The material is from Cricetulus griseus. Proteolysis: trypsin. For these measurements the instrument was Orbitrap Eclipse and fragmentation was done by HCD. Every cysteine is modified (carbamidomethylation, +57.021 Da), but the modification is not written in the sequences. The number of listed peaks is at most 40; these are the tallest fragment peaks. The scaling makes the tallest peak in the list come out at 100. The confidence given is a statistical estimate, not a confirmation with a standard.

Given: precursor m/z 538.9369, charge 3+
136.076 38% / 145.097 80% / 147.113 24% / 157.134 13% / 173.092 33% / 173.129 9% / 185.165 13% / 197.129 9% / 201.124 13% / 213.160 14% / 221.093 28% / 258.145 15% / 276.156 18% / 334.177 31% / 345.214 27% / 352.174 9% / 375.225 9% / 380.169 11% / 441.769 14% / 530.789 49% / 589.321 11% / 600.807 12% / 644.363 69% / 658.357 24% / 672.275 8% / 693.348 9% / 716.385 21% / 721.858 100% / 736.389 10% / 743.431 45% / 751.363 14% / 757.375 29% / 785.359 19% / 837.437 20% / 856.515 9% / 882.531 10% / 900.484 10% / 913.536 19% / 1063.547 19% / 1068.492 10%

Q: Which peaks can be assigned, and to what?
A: y1 = 147.113 | y2 = 276.156 | y3 = 375.225 | y5 = 658.357 | y7 = 900.484 | y8 = 1063.547 | y9++ = 600.807 | y12++ = 693.348 | y13++ = 721.858 | y14++ = 757.375 | b2 = 173.092 | y2-H2O = 258.145 | a2 = 145.097 | imm Y = 136.076

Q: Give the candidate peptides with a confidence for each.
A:
1. TAGGAGHYELPWVEK (99%)
Probable co-eluting peptide: YGLVGLEPTK/2 at m/z 538.80, with b2 = 221.093 | b3 = 334.177 | y3 = 345.214 | y6 = 644.363 | y7 = 743.431 | y8 = 856.515 | y9 = 913.536